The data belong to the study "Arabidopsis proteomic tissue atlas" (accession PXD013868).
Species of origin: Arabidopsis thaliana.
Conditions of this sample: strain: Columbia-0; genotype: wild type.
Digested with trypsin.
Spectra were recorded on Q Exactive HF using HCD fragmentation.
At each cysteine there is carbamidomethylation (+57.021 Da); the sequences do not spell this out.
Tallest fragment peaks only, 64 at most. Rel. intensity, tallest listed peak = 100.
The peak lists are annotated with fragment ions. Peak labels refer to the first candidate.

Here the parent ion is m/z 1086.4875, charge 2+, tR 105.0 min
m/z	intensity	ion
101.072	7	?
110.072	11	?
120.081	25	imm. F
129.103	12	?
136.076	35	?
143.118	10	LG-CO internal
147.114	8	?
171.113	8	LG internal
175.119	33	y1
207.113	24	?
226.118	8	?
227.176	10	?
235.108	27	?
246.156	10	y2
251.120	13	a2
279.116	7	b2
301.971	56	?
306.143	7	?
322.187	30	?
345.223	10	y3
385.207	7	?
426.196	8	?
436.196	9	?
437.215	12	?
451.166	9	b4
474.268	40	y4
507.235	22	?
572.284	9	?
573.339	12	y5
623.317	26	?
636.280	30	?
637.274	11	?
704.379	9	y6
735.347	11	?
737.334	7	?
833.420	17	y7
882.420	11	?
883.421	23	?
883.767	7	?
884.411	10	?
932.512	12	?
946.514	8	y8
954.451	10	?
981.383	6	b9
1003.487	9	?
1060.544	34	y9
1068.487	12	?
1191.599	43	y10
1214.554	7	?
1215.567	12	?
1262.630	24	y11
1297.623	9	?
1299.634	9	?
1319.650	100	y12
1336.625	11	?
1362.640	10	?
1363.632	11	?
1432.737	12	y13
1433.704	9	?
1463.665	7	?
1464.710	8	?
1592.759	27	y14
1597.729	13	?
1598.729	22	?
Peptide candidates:
* MFGDECLGAMNIEMVEVAR	very high
Modifications: only the fixed ones
Chemical formula: C90H146N24O30S4
Calculated mass: 2170.9520 Da
Matched intensity: 43%
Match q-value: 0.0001
Precursor neutral mass: 2170.960 Da
Stretches of unproven order: M1-F2, G3-D4